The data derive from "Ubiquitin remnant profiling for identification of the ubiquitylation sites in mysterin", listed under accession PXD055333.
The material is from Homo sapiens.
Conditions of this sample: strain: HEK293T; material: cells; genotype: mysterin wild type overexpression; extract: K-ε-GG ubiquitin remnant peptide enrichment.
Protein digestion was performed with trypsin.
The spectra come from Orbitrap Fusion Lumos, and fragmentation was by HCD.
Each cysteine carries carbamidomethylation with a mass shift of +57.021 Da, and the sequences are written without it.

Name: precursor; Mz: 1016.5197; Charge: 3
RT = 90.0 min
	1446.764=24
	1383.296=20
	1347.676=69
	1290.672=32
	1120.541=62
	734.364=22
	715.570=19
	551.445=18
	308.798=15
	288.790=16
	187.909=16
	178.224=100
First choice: LDPPEDK[GG]TITTLYVGGLGDTITETDLR (confidence 60%) / anything else (confidence 40%)
Measured neutral mass: 3046.537 Da
Peak labels:
mz,ion
734.364,y6
1120.541,y10
1290.672,y12
1347.676,y13
1446.764,y14